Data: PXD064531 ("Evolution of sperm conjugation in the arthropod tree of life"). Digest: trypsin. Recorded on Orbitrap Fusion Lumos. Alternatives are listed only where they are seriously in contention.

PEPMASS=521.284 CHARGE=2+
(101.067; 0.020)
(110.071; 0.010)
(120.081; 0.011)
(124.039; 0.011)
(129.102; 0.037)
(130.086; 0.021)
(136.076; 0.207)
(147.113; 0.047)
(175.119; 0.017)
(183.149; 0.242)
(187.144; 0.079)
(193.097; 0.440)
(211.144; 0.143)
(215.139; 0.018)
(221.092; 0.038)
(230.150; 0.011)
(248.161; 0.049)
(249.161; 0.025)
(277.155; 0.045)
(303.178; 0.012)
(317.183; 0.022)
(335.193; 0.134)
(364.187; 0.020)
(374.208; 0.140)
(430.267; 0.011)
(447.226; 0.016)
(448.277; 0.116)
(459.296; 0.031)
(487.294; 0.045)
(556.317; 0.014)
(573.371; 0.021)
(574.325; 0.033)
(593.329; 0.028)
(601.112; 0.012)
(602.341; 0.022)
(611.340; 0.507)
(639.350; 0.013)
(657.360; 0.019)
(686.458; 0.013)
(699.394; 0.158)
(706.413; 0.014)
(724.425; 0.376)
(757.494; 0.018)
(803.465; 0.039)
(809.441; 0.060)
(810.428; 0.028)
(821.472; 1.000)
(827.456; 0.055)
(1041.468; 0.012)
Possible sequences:
* GYPLYLSTK	0.99
Mods: none
Molecular formula: C50H76N10O14
Theoretical neutral mass: 1040.5542 Da
Explained intensity: 85%
Bond coverage: 7 of 8
Precursor neutral mass: 1040.553 Da
Order taken from the database: G1-Y2
Peak identities:
147.113: y1
248.161: y2
335.193: y3
448.277: y4
611.340: y5
724.425: y6
821.472: y7
221.092: b2
129.102: y1-H2O
130.086: y1-NH3
230.150: y2-H2O
317.183: y3-H2O
430.267: y4-H2O
593.329: y5-H2O
706.413: y6-H2O
803.465: y7-H2O
193.097: a2
183.149: internal PL-CO
211.144: internal PL
249.161: internal LY-CO
277.155: internal LY
364.187: internal YLS
374.208: internal YPL
487.294: internal PLYL
574.325: internal PLYLS
136.076: immonium Y